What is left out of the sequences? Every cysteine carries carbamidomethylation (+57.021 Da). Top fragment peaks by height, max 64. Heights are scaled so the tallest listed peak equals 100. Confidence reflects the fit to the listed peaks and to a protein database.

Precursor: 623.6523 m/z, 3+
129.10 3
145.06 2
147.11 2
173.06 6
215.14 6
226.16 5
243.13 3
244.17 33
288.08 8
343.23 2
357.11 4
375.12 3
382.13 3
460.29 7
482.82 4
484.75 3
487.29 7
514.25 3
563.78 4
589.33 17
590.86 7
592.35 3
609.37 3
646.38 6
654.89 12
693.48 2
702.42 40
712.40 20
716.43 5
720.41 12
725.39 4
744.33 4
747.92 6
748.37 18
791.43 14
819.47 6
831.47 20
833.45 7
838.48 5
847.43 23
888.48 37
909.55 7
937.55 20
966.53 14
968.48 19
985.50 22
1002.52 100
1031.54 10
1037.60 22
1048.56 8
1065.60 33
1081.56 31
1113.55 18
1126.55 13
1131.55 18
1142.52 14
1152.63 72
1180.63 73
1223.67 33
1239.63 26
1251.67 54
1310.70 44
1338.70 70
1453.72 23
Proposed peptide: DGDSADQSEGRPVVLVPK (confidence 0.90)
Elemental formula: C78H129N23O30 | Monoisotopic mass: 1867.9276 Da | Mass error: +4.0 ppm | Explained intensity: 12% | Bonds covered: 10 of 17 | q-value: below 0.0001 | Organism: Toxoplasma gondii | Residues whose order the peaks leave open: D1-G2, S8-E9, G10-L15
Peak labels: {"129.10": "y1-18", "145.06": "a2", "147.11": "y1", "173.06": "b2", "226.16": "y2-18", "244.17": "y2", "288.08": "b3", "343.23": "y3", "357.11": "b4-18", "375.12": "b4", "482.82": "y9(2+)", "590.86": "y11(2+)", "646.38": "y12-17(2+)", "654.89": "y12(2+)", "712.40": "y13(2+)", "747.92": "y14(2+)", "791.43": "y15(2+)"}

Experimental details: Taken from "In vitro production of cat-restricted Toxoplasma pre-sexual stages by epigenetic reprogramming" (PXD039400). Species listed for the study: Homo sapiens and Toxoplasma gondii RH. Recorded for this sample: strain: RH AP2XII-1 mAID / AP2XI-2 mAID; material: infected human foreskin fibroblast cells; genotype: AP2XII-1 and AP2XI-2 conditional double knockdown (auxin-inducible degron); treatment: indole-3-acetic acid (AP2 depletion); time: 48 h; medium: DMEM with 10% fetal bovine serum. The protease here was trypsin. Source instrument: Q Exactive HF.